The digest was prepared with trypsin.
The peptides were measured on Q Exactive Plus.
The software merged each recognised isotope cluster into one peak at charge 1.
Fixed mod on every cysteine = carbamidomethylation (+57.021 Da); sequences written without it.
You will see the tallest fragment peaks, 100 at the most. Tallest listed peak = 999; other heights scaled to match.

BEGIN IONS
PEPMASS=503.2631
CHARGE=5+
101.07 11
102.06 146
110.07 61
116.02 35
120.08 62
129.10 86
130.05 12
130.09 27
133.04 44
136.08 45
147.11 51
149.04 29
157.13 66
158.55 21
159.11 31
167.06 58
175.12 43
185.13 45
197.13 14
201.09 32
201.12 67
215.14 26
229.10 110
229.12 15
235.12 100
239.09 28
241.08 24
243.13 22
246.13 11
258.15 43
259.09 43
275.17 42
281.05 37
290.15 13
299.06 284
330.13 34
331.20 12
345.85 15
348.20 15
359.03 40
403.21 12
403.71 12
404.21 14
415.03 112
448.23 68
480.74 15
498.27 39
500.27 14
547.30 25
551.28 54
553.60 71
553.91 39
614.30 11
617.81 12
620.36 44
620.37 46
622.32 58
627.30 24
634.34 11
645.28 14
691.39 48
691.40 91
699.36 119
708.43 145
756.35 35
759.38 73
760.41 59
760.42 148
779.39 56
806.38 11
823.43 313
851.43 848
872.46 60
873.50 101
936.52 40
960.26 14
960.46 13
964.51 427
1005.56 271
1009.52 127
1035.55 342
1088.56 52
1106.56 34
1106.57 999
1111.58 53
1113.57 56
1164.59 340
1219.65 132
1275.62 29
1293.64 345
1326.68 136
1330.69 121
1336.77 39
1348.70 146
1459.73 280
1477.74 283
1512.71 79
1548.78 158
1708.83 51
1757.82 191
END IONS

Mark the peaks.
y1 = 147.11; y2 = 275.17; y3 = 404.21; y4 = 551.28; y5 = 622.32; y6 = 759.38; y7 = 872.46; y8 = 1009.52; y9 = 1106.57; y10 = 1219.65; y11 = 1348.70; y12 = 1477.74; y13 = 1548.78; b5 = 620.36; b6 = 691.40; b7 = 851.43; b8 = 964.51; b9 = 1035.55; b9^3+ = 345.85; b10 = 1164.59; b11 = 1293.64; y1-18 = 129.10; y1-17 = 130.09; y2-17 = 258.15; y9-18 = 1088.56; y11-18 = 1330.69; y12-18 = 1459.73; b11-18 = 1275.62; a7 = 823.43; a8 = 936.52; internal-LA-28 = 157.13; internal-LA = 185.13; internal-AE = 201.09; internal-EL-28 = 215.14; internal-PH = 235.12; internal-EE-18 = 241.08; internal-EL = 243.13; internal-EE = 259.09; internal-AEE = 330.13; internal-LPH = 348.20; Q immonium = 101.07; E immonium = 102.06; H immonium = 110.07; F immonium = 120.08; C(cam) immonium = 133.04

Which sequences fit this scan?
HRLVNACLAEELPHIHAFEQK (prob. 99%)